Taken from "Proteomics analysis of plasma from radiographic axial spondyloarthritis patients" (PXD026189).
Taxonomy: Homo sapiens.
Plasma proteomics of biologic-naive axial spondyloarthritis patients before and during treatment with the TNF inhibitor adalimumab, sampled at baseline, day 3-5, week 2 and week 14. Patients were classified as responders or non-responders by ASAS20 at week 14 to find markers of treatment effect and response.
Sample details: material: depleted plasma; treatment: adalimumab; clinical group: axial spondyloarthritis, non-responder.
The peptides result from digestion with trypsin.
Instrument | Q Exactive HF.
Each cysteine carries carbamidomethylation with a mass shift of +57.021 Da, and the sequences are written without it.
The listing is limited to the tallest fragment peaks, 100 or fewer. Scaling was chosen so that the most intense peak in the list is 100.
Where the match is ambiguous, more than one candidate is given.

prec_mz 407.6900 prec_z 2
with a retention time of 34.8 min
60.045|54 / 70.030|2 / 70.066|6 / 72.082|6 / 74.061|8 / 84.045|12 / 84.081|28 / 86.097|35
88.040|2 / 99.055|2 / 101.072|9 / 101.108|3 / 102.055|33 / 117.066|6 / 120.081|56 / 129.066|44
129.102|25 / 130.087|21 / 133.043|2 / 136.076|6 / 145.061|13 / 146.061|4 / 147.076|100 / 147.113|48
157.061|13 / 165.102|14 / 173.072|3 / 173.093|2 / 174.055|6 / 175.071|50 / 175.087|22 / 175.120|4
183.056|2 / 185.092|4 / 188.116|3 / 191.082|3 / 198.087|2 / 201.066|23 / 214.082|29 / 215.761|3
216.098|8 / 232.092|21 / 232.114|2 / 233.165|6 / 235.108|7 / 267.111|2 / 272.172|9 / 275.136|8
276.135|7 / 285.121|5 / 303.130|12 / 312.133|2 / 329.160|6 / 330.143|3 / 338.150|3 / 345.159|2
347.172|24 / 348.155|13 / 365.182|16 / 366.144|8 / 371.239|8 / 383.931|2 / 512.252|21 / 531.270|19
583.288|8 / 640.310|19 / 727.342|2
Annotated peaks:
- a1, 60.045
- K-NH3 immonium, 84.081
- int(GA-CO), 101.072
- K immonium, 101.108
- int(SG-CO), 117.066
- F immonium, 120.081
- int(GA), 129.066
- y1-H2O, 129.102
- y1-NH3, 130.087
- int(SG), 145.061
- a2, 147.076
- y1, 147.113
- b2-H2O, 157.061
- b2, 175.071
- int(SGA-H2O), 198.087
- b3-H2O, 214.082
- int(SGA), 216.098
- b3, 232.092
- a4, 275.136
- int(GAF), 276.135
- b4-H2O, 285.121
- b4, 303.130
- int(FW[+31.9898]-CO), 338.150
- y2-H2O, 347.172
- y2-NH3, 348.155
- y2, 365.182
- int(FW[+31.9898]), 366.144
- y3, 512.252
- y4, 583.288
- y5, 640.310
- y6, 727.342
Peptide candidates:
1) SSGAFW[+31.9898]K, 90%
Mods: dioxidation on W6; Elemental formula: C37H51N9O12; Calculated monoisotopic mass: 813.3657 Da; Precursor mass error: -0.3 ppm; Share of listed intensity explained: 71%; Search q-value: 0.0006; Protein match: Zinc-alpha-2-glycoprotein (AZGP1, P25311); Location: 130-136; Measured neutral mass: 813.365 Da; Residues whose order the peaks leave open: none